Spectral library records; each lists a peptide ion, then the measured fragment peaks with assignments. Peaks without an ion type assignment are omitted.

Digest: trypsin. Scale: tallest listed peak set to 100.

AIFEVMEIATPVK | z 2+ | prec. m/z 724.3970
102.055   7 E immonium | 120.081   100 F immonium | 129.102   40 y1-H2O | 130.086   17 y1-NH3 | 147.113   33 y1 | 157.133   92 a2 | 169.133   18 int PV-CO | 171.112   11 int TP-CO |
185.128   57 b2 | 197.128   26 int PV | 199.107   7 int TP | 201.123   20 int EV-CO | 215.138   39 int EI-CO | 225.123   10 int EI-H2O | 229.118   13 int EV | 233.164   10 int IF-CO |
243.134   16 int EI | 246.180   9 y2 | 249.123   32 int FE-CO | 261.090   8 int ME | 261.158   11 int IF | 277.118   80 int FE | 314.170   19 int EIA | 332.196   21 b3 |
343.233   84 y3 | 360.157   7 int EVM | 374.173   4 int MEI | 376.186   22 int FEV | 426.269   7 y4-H2O | 427.254   11 y4-NH3 | 433.243   8 a4 | 444.281   56 y4 |
461.239   22 b4 | 498.290   33 y5-NH3 | 515.318   24 y5 | 560.308   12 b5 | 611.376   11 y6-NH3 | 628.402   28 y6 | 739.433   4 y7-H2O | 757.443   31 y7 |
820.388   9 b7 | 870.469   4 y8-H2O | 888.485   88 y8 | 987.553   63 y9 | 1116.597   27 y10 | 1263.663   31 y11
Estimated probability: 99%

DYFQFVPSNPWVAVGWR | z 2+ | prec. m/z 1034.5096
101.071   2 Q immonium | 120.081   10 F immonium | 136.075   9 Y immonium | 175.119   3 y1 | 248.139   2 int FQ-CO | 251.102   8 a2 | 276.133   22 int FQ | 279.097   15 b2 |
283.144   2 int YF-CO | 311.137   2 int YF | 375.200   4 int QFV | 408.155   1 b3-H2O | 418.218   7 y3 | 423.201   4 int FQF | 426.164   11 b3 | 439.197   2 int YFQ |
517.288   2 y4 | 536.213   2 b4-H2O | 537.197   2 b4-NH3 | 554.223   10 b4 | 588.324   6 y5 | 673.297   2 a5 | 683.281   2 b5-H2O | 687.392   2 y6 |
701.290   14 b5 | 800.360   3 b6 | 970.521   10 y8 | 1084.563   2 y9 | 1171.591   2 y10 | 1250.638   2 y11-H2O | 1251.634   4 y11-NH3 | 1268.650   100 y11 |
1367.719   13 y12 | 1514.790   8 y13
Estimated probability: 99%

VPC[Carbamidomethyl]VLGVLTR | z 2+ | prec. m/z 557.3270
133.043   8 C(cam) immonium | 158.092   2 y1-NH3 | 169.133   18 a2 | 175.119   14 y1 | 197.128   12 b2 | 230.095   24 int PC[Carbamidomethyl]-CO | 232.111   18 int C[Carbamidomethyl]V-CO | 258.090   58 int PC[Carbamidomethyl] |
259.139   5 y2-NH3 | 260.106   9 int C[Carbamidomethyl]V | 270.181   3 int VLG | 276.166   5 y2 | 329.164   6 a3 | 339.148   2 b3-H2O | 357.158   52 b3 | 372.223   5 y3-NH3 |
373.190   2 int C[Carbamidomethyl]VL | 389.250   10 y3 | 428.231   3 a4 | 430.210   2 int C[Carbamidomethyl]VLG | 450.259   1 y8-H2O++ | 456.227   5 b4 | 459.265   3 y8++ | 470.242   7 int PC[Carbamidomethyl]VL |
488.318   7 y4 | 507.791   61 y9++ | 527.264   3 int PC[Carbamidomethyl]VLG | 528.314   1 y5-NH3 | 545.339   67 y5 | 626.331   3 b6 | 641.397   2 y6-NH3 | 658.423   100 y6 |
757.491   83 y7 | 900.495   3 y8-NH3 | 917.521   98 y8 | 1014.575   17 y9
Estimated probability: 99%